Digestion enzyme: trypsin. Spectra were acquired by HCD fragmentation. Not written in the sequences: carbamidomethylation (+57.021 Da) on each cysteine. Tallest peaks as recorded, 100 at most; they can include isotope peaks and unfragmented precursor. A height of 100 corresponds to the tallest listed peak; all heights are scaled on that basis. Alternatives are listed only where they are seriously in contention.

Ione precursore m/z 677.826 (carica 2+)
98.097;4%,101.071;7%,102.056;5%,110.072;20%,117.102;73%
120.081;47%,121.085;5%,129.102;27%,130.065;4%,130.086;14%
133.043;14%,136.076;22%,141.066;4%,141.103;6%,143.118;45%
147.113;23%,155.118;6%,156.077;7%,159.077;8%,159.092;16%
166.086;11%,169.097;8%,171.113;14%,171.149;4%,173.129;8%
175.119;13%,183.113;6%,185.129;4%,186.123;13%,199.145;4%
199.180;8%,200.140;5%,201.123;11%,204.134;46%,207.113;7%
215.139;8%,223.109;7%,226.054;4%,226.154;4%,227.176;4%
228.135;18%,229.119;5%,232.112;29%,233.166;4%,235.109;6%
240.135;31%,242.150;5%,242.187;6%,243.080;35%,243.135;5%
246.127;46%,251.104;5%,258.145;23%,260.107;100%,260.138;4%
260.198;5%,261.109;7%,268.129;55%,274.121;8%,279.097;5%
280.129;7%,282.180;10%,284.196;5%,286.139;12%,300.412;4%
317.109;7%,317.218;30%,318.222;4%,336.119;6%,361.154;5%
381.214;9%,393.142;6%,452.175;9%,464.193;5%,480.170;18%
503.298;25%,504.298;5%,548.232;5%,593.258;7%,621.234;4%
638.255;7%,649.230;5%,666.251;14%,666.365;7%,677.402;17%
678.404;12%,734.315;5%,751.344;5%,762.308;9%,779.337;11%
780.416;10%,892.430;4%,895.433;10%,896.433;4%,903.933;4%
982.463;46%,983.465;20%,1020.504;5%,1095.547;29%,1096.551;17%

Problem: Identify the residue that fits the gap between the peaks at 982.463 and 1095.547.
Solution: gap=113.084; residue=leucine or isoleucine (L/I); residue mass=113.084

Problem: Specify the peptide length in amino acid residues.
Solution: 11 residues long.

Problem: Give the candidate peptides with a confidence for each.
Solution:
  VCISDNYWLGK (prob. 99%)

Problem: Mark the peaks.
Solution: 129.102 (y1-H2O) | 130.086 (y1-NH3) | 133.043 (imm. C(cam)) | 136.076 (imm. Y) | 147.113 (y1) | 159.092 (imm. W) | 186.123 (y2-H2O) | 204.134 (y2) | 232.112 (a2) | 260.107 (b2) | 261.109 (b2 isotope) | 317.109 (int(SDN)) | 317.218 (y3) | 318.222 (y3 isotope) | 361.154 (int(CIS)) | 393.142 (int(DNY)) | 464.193 (int(NYW)) | 480.170 (int(SDNY)) | 503.298 (y4) | 504.298 (y4 isotope) | 666.365 (y5) | 895.433 (y7) | 896.433 (y7 isotope) | 982.463 (y8) | 983.465 (y8 isotope) | 1095.547 (y9) | 1096.551 (y9 isotope)

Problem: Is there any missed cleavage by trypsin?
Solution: None present.

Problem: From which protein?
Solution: Cytosolic non-specific dipeptidase (CNDP2, Q96KP4, Homo sapiens), residues 191 to 201; it is shared, with other genes numbering 1.

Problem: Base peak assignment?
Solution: At m/z 260.107: b2, corresponding to the first 2 residues (VC), charge 1+.

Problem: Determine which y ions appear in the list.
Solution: y1, y2, y3, y4, y5, y7, y8 and y9.